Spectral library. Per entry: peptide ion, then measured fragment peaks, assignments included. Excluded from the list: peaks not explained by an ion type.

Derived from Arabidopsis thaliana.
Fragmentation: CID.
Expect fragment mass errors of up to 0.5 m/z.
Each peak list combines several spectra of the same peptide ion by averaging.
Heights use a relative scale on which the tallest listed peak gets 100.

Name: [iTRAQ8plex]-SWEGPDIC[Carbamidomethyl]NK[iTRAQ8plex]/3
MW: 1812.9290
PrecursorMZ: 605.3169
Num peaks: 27
363.3 41 y3²⁺
392.2 9 b1
419.9 12 y4²⁺
451.3 57 y1
452.3 8 y1 iso1
479.8 7 b6-H2O²⁺
488.9 9 b6²⁺
525.9 29 y6²⁺
536.2 16 b7-H2O²⁺
545.4 100 b7²⁺
554.1 39 y7²⁺
565.3 91 y2
566.3 18 y2 iso1
578.2 13 b2
616.4 14 b8-H2O²⁺
618.6 7 y8²⁺
682.5 7 b9²⁺
707.3 41 b3
711.7 8 y9²⁺
725.4 57 y3
726.3 19 y3 iso1
764.4 13 b4
765.5 8 b4 iso1
976.4 28 b6
977.5 10 b6 iso1
1089.5 36 b7
1090.5 20 b7 iso1
Confidence: near certain, 99%

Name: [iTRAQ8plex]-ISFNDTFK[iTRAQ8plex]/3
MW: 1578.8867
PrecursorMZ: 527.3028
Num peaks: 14
483.0 20 b6-H2O²⁺
491.7 100 b6²⁺
538.3 2 y6²⁺
565.5 18 b7²⁺
581.8 11 y7²⁺
598.5 59 y2
652.5 7 b3
699.6 6 y3
796.5 6 y4-H2O
881.4 6 b5
964.5 14 b6-H2O
982.5 20 b6
983.6 8 b6 iso1
1111.6 1 b7-H2O
Confidence: near certain, 99%